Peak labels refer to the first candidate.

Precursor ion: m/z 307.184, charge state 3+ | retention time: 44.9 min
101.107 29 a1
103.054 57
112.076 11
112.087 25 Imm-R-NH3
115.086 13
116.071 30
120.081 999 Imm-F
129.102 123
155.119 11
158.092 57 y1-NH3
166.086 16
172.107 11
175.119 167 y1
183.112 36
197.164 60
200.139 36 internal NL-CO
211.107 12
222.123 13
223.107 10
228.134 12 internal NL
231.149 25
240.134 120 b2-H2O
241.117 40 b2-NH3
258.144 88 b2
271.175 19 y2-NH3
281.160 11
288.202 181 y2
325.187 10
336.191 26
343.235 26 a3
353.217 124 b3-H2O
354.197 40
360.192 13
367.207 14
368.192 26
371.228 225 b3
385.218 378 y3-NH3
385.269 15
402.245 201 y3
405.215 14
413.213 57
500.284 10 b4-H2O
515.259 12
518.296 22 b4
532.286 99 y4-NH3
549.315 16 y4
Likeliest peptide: KELFNLR
Match confidence: 99%
Mods: none; Molecular formula: C42H70N12O11; Monoisotopic mass: 918.5287 Da; Matched intensity: 81%; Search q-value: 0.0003; Taxon: Blautia producta; Neutral mass: 918.530 Da; Stretches of unproven order: K1-E2

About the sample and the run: Sample species: Blautia producta ATCC 27340 = DSM 2950. These conditions combined YCFA or BHI medium, different pH values and supplements (yeast extract, short-chain fatty acids or LPS). Full proteomes and low-molecular-weight fractions (after acidic or basic depletion of large proteins) were analysed by bottom-up proteomics, and two conditions were also analysed by top-down proteomics. Sample details: strain: DSM 2950; genome: CP039126; material: cells; time: exponential phase; medium: YCFA; extract: low-molecular-weight fraction, basic depletion (ACN/TEAB). Peptides were produced with trypsin as the protease. Ion dissociation was performed by HCD.